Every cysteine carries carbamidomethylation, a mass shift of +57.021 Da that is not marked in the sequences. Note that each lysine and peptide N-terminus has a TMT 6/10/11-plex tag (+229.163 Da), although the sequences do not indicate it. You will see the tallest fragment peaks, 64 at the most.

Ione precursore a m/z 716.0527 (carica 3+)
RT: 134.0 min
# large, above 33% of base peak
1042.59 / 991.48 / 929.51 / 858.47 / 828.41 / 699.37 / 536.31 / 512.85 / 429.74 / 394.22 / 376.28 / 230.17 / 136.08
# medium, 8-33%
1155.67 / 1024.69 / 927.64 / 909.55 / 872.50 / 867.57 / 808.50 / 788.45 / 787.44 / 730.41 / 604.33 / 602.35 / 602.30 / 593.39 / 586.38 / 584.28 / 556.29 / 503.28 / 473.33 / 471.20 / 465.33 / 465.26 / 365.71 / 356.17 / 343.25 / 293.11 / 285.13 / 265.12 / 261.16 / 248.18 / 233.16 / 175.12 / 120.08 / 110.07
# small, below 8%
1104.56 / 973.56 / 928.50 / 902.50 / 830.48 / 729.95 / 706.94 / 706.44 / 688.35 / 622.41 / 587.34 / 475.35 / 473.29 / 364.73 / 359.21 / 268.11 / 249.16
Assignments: 136.08 Imm-Y; 230.17 whole tag; 265.12 internal YE-CO; 293.11 internal YE; 343.25 b(1); 376.28 y(1); 503.28 b(2); 536.31 y(2); 602.35 b(3); 699.37 y(3); 730.41 b(4); 787.44 b(5); 828.41 y(4); 830.48 a(6); 858.47 b(6); 929.51 b(7); 991.48 y(5); 1042.59 b(8); 1104.56 y(6); 1155.67 b(9)
Best match: LCVQGAALIYEYCK [0.99]
Backbone bonds with an ion: 13 of 13; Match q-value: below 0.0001; From protein: L-2-hydroxyglutarate dehydrogenase, mitochondrial (L2HGDH, A0ABI7WK43); Position in protein: 118-131; Order taken from the database: none
Probably mixed in: SVGMIAGGTGITPM(ox)LQVIR, charge 3, m/z 716.07; its peaks: 175.12 y(1); 473.29 b(3); 604.33 b(4); 788.45 b(6); 872.50 y(7); 902.50 b(8); 973.56 y(8)

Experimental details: Sample origin: Felis catus. Sample details: material: kidney medulla. Digested with trypsin. Data acquired on Orbitrap Fusion Lumos.